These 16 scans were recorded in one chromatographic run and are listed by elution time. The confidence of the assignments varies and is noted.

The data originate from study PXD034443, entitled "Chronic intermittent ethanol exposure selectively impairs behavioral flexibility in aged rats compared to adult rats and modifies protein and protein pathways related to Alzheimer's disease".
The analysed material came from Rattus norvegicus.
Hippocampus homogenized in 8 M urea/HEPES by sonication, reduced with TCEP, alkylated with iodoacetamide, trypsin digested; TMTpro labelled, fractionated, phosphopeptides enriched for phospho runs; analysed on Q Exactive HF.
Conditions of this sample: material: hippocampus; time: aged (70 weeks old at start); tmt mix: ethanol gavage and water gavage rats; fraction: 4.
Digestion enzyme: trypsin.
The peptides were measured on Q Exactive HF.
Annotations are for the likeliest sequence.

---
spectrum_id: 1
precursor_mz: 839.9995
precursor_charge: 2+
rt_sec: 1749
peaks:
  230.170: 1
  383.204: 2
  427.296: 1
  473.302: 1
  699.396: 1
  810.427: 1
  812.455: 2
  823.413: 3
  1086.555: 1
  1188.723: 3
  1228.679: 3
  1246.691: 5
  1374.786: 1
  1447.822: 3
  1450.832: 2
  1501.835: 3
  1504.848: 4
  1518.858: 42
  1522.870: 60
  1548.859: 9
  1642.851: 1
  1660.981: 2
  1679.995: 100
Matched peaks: y5 = 1188.72, b6 = 1228.68, y3 = 699.40
Shortlist: {"[+304.2071]-GEGK[+304.2071]PEK[+304.2071] with a sodium ion in place of a proton (+21.982 Da) (unlocalised)": 0.40}

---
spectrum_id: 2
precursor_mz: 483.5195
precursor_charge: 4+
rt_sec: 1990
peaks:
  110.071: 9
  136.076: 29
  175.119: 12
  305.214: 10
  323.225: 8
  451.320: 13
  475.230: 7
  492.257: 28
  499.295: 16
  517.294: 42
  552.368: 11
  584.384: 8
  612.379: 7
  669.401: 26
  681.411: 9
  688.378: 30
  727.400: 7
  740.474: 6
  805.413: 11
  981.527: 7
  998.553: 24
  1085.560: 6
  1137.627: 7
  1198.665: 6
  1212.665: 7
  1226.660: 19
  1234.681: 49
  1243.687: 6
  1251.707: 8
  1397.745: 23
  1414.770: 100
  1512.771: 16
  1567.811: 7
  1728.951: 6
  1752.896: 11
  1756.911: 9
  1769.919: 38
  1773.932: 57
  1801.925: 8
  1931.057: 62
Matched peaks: y12 = 1414.77, precursor = 1931.06, y11-NH3 = 1234.68, b2 = 517.29, y6 = 688.38, immonium Y = 136.08, y4 = 492.26, y9 = 998.55, y12-NH3 = 1397.75, b8-NH3 = 1226.66, y13-NH3 = 1512.77, y1 = 175.12, cleaved tag = 305.21, y11 = 1251.71, y9-NH3 = 981.53, y10-NH3 = 1137.63, y4-NH3 = 475.23, b8 = 1243.69
Shortlist: {"[+304.2071]-PDYPRPGRPVPGYR": 0.90}
Modifications: a TMTpro tag on the N-terminus | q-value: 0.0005 | Specificity: one end was not made by the enzyme

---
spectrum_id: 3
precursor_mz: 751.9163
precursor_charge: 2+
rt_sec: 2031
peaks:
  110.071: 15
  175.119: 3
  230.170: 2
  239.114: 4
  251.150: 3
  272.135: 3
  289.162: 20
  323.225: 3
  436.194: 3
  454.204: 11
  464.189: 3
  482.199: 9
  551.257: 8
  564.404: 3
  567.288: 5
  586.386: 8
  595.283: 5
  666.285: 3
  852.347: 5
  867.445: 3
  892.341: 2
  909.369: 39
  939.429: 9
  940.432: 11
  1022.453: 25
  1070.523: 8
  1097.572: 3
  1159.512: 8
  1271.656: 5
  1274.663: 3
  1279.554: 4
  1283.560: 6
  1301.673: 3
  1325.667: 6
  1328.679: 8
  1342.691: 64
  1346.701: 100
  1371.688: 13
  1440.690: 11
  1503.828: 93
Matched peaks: no ion series assigned
Shortlist: unidentified

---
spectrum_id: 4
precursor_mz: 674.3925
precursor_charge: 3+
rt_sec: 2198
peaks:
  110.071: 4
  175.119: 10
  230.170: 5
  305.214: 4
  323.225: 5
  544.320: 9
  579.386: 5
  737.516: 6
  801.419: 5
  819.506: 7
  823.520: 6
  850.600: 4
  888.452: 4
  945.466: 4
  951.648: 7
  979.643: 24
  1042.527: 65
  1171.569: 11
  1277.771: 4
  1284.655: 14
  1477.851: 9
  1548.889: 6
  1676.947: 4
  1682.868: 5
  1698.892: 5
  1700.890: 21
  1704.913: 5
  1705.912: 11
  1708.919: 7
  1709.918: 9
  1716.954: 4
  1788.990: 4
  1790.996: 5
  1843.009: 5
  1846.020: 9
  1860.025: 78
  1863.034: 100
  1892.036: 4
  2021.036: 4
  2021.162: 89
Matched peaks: precursor = 2021.16, y11 = 1042.53, b3 = 979.64, y13 = 1284.66, y12 = 1171.57, y1 = 175.12, b9 = 1477.85, y5 = 544.32, a3 = 951.65, b10 = 1548.89, b1 = 737.52, y8 = 801.42, b2 = 850.60, y10 = 945.47, b7 = 1277.77, y9 = 888.45, b11 = 1676.95, cleaved tag = 305.21
Shortlist: {"[+304.2071]-K[+304.2071]LEPGSGAEAQAVR": 0.99}
Modifications: a TMTpro tag on the N-terminus and a TMTpro tag on K1 | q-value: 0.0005 | Specificity: one end was not made by the enzyme

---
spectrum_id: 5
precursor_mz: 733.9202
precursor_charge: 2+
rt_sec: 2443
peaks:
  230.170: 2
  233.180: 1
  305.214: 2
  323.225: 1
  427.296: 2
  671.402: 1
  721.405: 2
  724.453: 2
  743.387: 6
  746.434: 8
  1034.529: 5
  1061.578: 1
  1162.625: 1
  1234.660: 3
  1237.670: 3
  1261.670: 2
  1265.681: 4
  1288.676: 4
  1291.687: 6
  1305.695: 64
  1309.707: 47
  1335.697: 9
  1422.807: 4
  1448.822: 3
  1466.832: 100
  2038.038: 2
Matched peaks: precursor = 1466.83, b4 = 743.39, y4 = 724.45, cleaved tag = 305.21, y7 = 1061.58
Shortlist: {"[+304.2071]-TLSDATTK[+304.2071] and a sodium ion in place of a proton (+21.982 Da), position not fixed by the fragments": 0.40}

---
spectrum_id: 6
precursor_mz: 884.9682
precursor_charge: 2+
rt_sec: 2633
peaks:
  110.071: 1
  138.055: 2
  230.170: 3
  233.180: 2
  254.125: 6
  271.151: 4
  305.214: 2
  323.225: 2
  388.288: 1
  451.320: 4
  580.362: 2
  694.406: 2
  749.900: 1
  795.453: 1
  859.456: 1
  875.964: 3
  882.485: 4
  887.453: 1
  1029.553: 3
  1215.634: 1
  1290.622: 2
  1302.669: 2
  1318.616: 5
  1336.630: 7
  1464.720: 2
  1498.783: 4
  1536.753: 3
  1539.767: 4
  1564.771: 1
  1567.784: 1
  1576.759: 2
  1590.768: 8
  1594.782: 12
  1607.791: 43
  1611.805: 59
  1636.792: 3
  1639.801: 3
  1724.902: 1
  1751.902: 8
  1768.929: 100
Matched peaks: precursor = 1768.93, b2-NH3 = 254.13, b11 = 1318.62, b2 = 271.15, y5 = 882.49, y1 = 451.32, y10 = 1498.78, precursor-H2O++ = 875.96, y6 = 1029.55, a11 = 1290.62, y8 = 1302.67, cleaved tag = 305.21, y3 = 694.41, y2 = 580.36, y4 = 795.45, y7 = 1215.63, a7 = 859.46, b7 = 887.45, y10++ = 749.90
Shortlist: {"NRPVSWFSTNEK[+304.2071]": 0.90}
Modifications: a TMTpro tag on K12 | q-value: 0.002

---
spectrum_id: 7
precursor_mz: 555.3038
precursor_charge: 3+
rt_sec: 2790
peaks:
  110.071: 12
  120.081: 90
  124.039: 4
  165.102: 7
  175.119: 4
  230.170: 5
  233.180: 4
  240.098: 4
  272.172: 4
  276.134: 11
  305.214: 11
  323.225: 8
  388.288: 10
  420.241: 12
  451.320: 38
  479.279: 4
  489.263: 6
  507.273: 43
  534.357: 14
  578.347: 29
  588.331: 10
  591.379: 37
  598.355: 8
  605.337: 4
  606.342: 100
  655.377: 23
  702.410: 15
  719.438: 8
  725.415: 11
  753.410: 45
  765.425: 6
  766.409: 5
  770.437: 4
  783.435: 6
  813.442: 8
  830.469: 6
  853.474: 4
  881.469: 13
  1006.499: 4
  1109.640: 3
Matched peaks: b3 = 606.34, immonium F = 120.08, b4 = 753.41, b2 = 507.27, y1 = 451.32, y3-CH4SO = 591.38, a3 = 578.35, y3 = 655.38, y2-CH4SO = 534.36, b5 = 881.47, b1 = 420.24, a4 = 725.42, cleaved tag = 305.21, int FQ = 276.13, b3-H2O = 588.33, y4-CH4SO = 719.44, y2 = 598.36, y4-H2O = 765.43, y4 = 783.44, b2-H2O = 489.26, y4-NH3 = 766.41, a5 = 853.47, a2 = 479.28
Shortlist: {"[+304.2071]-N[+0.9840]SVFQQGM[+15.9949]K[+304.2071]": 0.99}
Modifications: a TMTpro tag on the N-terminus, deamidation on N1, oxidation on M8 and a TMTpro tag on K9 | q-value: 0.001

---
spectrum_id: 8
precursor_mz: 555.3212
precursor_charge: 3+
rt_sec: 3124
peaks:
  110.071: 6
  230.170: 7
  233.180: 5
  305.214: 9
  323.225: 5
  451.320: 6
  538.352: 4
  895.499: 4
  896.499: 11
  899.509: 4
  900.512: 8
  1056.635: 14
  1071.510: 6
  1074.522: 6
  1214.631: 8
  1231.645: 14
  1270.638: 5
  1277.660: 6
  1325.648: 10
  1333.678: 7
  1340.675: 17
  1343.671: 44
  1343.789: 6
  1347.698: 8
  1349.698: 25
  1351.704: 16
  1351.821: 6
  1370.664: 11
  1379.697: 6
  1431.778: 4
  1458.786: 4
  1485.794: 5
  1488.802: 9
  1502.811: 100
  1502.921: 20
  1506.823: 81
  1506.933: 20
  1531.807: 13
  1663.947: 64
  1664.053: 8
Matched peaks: precursor = 1663.95, cleaved tag = 305.21
Shortlist: {"[+304.2071]-IGRSIESRSQAR": 0.25, "[+304.2071]-STDGTILAQK[+304.2071] + a sodium ion in place of a proton (+21.982 Da) (site open)": 0.25}
The evidence is split between these peptides.

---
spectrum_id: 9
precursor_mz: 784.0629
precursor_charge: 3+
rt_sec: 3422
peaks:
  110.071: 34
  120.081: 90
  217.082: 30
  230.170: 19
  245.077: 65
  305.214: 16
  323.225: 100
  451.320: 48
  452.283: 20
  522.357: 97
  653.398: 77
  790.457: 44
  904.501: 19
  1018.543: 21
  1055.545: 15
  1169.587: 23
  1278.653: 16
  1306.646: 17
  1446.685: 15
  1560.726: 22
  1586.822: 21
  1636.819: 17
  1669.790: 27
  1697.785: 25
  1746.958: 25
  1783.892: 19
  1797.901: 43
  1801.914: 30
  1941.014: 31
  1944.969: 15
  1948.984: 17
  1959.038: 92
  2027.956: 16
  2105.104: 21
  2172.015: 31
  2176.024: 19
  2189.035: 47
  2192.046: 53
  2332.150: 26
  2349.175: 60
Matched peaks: y2 = 522.36, immonium F = 120.08, y3 = 653.40, y1 = 451.32, y4 = 790.46, immonium H = 110.07, y13 = 1801.91, a12 = 1669.79, b12 = 1697.79, b11 = 1560.73, y6 = 1018.54, y5 = 904.50, y13-H2O = 1783.89, y12-H2O = 1636.82, cleaved tag = 305.21, b10 = 1446.69
Shortlist: {"[+304.2071]-DEFPDLSSHNNHMAK[+304.2071]": 0.99}
Modifications: a TMTpro tag on the N-terminus and a TMTpro tag on K15 | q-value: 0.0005 | Specificity: one end was not made by the enzyme

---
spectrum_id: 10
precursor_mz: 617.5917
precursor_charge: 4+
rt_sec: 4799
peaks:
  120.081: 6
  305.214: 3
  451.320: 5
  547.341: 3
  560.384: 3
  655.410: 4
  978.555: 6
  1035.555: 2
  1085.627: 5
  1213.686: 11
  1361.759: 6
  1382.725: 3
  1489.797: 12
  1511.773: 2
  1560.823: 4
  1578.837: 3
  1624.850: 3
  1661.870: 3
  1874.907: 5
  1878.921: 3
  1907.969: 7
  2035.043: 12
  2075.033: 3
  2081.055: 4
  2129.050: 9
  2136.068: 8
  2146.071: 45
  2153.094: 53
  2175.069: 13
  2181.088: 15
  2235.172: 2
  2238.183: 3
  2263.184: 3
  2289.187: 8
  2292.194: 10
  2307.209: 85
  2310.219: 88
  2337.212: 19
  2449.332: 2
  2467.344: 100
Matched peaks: no ion series assigned
Shortlist: no confident match

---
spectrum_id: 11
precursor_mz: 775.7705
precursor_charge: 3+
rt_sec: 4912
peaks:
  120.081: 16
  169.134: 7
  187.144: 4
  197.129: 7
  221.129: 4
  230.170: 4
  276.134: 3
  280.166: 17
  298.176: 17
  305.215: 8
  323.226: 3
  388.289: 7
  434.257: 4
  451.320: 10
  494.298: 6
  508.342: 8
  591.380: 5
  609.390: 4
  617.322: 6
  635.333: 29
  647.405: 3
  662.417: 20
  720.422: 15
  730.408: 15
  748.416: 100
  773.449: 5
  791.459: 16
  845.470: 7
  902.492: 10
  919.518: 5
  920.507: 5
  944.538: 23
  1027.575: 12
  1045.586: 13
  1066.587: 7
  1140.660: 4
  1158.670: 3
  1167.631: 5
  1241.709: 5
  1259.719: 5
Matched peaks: b5 = 748.42, b4 = 635.33, b7 = 944.54, y4 = 662.42, int SIP-H2O = 280.17, int SIP = 298.18, immonium F = 120.08, y5 = 791.46, a5 = 720.42, b5-H2O = 730.41, b8 = 1045.59, b8-H2O = 1027.58, y1 = 451.32, y6-NH3 = 902.49, cleaved tag = 305.22, y2 = 508.34, y7 = 1066.59, int PV = 197.13, b6 = 845.47, int PV-CO = 169.13, b4-H2O = 617.32, y6 = 919.52, y5-H2O = 773.45, y3 = 591.38, b10 = 1259.72, y8 = 1167.63, b10-H2O = 1241.71, b1 = 434.26, b9-H2O = 1140.66, b9 = 1158.67, int FQ = 276.13
Shortlist: {"[+304.2071]-EGGSIPVTLTFQEAT[-18.0106]GK[+304.2071]": 0.85}
Modifications: a TMTpro tag on the N-terminus, dehydration on T15 and a TMTpro tag on K17 | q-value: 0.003

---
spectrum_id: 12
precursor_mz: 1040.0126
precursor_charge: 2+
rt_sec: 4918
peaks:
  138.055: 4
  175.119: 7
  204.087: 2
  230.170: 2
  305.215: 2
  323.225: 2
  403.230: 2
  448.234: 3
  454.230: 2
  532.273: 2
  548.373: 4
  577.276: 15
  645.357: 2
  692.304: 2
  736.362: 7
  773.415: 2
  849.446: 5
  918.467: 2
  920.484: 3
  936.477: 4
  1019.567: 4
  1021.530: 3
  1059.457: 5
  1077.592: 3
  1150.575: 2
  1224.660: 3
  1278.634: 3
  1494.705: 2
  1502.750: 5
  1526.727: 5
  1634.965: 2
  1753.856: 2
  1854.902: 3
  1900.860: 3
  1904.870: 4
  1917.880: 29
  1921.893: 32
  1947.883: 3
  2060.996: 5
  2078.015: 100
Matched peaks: y4 = 577.28, y1 = 175.12, y8 = 1059.46, b10 = 1502.75, y3 = 448.23, b8 = 1224.66, b7 = 1077.59, cleaved tag = 305.22, y5 = 692.30
Shortlist: {"[+304.2071]-QITQ[-17.0265]VYGFYDEC[+57.0215]LR": 0.35, "[+304.2071]-Q[-17.0265]ITQVYGFYDEC[+57.0215]LR": 0.35}
The fragments leave the site open.

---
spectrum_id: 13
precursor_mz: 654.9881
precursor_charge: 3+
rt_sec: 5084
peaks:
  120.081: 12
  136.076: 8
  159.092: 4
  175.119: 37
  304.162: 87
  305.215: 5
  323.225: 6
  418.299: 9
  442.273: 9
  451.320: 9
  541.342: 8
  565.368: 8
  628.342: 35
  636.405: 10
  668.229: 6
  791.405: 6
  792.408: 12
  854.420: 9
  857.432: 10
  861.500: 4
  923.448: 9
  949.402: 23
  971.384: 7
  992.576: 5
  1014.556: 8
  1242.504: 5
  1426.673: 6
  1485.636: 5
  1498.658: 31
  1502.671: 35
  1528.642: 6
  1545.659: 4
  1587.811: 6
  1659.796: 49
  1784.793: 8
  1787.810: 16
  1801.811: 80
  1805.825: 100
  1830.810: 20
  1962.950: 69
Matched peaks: y2 = 304.16, precursor = 1962.95, b11 = 1659.80, y1 = 175.12, y7 = 949.40, immonium F = 120.08, b3 = 636.41, b1 = 418.30, b6 = 1014.56, b2 = 565.37, y12-NH3 = 1528.64, cleaved tag = 305.22, immonium W = 159.09, y12 = 1545.66
Shortlist: {"[+304.2071]-IFALQDWSQEDER, carrying a sodium ion in place of a proton (+21.982 Da) at an undetermined site": 0.90}

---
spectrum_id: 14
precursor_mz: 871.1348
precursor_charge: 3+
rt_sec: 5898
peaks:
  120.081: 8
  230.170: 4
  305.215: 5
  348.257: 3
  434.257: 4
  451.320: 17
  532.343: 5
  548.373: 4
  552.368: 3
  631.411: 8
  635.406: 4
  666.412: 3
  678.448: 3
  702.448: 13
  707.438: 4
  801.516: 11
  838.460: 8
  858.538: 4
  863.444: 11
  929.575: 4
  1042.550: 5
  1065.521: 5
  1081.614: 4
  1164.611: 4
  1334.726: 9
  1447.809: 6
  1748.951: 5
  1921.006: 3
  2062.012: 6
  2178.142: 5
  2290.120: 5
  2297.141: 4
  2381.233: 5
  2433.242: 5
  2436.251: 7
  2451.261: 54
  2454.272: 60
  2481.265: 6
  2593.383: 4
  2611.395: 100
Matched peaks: precursor = 2611.40, y1 = 451.32, b6 = 863.44, y9 = 1334.73, immonium F = 120.08, y10 = 1447.81, b17 = 2062.01, y13 = 1748.95, b8 = 1065.52, y18 = 2178.14, cleaved tag = 305.22, b1 = 434.26, y15 = 1921.01, y3 = 678.45
Shortlist: {"[+304.2071]-EGSIGDMAVLGITESFQVK[+304.2071] with a sodium ion in place of a proton (+21.982 Da) (unlocalised)": 0.90}

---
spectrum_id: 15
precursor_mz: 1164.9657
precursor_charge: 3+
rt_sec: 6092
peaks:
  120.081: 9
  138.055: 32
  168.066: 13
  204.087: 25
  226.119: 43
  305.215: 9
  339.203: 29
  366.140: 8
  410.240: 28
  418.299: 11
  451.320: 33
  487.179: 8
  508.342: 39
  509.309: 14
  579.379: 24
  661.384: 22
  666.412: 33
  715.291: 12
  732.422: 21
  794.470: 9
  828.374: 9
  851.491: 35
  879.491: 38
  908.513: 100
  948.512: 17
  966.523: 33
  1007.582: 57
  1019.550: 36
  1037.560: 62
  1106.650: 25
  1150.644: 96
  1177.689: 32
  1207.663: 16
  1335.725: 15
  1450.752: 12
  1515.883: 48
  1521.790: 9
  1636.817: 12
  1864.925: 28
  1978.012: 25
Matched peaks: y7 = 908.51, b8 = 1150.64, b7 = 1037.56, y8 = 1007.58, y13 = 1515.88, int PQ = 226.12, y2 = 508.34, b5 = 879.49, b7-H2O = 1019.55, y6 = 851.49, b6 = 966.52, y4 = 666.41, y1 = 451.32, y10 = 1177.69, int LPQ = 339.20, int PQIA = 410.24, b15 = 1864.93, y9 = 1106.65, b16 = 1978.01, y3 = 579.38, b3 = 661.38, b4 = 732.42, b6-H2O = 948.51, b9 = 1207.66, b10 = 1335.73, int PQIAV = 509.31, b11 = 1450.75, b13 = 1636.82, b1 = 418.30, b12 = 1521.79, y5 = 794.47, cleaved tag = 305.22, immonium F = 120.08
Shortlist: {"[+304.2071]-LQDAFSAIGQN[+0.9840]ADLDLPQIAVVGGQSAGK[+304.2071]": 0.99}
Modifications: a TMTpro tag on the N-terminus, deamidation on N11 and a TMTpro tag on K29 | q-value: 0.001

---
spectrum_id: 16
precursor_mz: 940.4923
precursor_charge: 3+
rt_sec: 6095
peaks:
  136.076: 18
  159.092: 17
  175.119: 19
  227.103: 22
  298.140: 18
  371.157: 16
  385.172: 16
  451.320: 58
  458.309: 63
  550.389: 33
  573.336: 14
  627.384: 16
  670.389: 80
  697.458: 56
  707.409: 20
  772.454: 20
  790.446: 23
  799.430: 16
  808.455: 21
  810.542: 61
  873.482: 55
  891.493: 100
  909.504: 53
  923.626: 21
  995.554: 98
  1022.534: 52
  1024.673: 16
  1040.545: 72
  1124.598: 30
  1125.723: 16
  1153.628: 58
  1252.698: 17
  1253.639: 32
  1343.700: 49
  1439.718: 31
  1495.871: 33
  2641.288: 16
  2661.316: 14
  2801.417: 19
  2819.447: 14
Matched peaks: b6-H2O = 891.49, y9 = 995.55, y6 = 670.39, b7 = 1040.55, y4 = 458.31, b8 = 1153.63, b6 = 909.50, b7-H2O = 1022.53, y11 = 1253.64, y12 = 1439.72, y10 = 1124.60, b5-H2O = 790.45, int EP = 227.10, b5 = 808.46, b4 = 707.41, y1 = 175.12, immonium W = 159.09, b9 = 1252.70, y7 = 799.43, y5 = 573.34
Shortlist: {"[+304.2071]-MLSATTMIVQWEEPVEPN[+0.9840]GLIR": 0.99}
Modifications: a TMTpro tag on the N-terminus and deamidation on N18 | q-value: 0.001